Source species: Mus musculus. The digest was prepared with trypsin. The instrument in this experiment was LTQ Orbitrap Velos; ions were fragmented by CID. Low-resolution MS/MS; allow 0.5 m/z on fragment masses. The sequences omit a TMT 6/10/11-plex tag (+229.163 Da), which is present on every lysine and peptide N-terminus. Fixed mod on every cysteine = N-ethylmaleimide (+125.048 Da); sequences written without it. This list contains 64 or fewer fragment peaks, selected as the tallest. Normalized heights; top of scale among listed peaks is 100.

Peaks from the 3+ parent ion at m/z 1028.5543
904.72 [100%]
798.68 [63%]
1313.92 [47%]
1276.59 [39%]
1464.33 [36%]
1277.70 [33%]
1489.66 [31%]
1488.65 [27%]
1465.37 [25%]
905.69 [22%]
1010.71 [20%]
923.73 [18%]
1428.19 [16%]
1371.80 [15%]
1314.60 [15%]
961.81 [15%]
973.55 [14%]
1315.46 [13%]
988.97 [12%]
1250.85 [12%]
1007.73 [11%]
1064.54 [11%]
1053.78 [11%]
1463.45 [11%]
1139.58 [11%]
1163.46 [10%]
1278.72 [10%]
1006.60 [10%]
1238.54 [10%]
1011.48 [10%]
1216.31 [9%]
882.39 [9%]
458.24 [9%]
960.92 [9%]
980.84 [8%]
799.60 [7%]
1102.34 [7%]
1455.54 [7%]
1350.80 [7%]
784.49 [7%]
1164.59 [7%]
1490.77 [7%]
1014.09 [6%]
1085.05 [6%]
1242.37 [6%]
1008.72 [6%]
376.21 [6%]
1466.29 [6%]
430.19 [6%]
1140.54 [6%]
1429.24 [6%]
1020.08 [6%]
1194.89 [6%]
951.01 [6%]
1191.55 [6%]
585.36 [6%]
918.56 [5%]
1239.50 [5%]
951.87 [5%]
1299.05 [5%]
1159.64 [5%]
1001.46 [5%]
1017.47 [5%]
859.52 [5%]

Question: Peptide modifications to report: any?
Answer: Nope.

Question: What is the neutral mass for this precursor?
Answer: Multiplying (m/z − 1.00728) by 3 gives a neutral mass of 3082.641 Da.

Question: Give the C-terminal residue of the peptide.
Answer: Arginine [R].

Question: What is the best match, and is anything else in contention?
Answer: CPVCTGVVKPDIVFFGEQLPAR
Confidence in the match: very high

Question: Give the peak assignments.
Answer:
a1 430.19
b1 458.24
b9^2 798.68
b4 882.39
b11^2 904.72
y14^2 923.73
b12^2 960.92
y15^2 973.55
b13-H2O^2 1001.46
b13^2 1010.71
y9 1064.54
b7 1139.58
b7 iso1 1140.54
y10 1163.46
y10 iso1 1164.59
b8 1238.54
b8 iso1 1239.50
b17^2 1250.85
y11 1276.59
y11 iso1 1277.70
y21^2 1313.92
b18^2 1314.60
b21^2 1455.54
y13 1488.65

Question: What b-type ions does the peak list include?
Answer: b1, b4, b7, b8, b9, b11, b12, b13, b17, b18 and b21.

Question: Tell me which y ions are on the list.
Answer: y9, y10, y11, y13, y14, y15 and y21.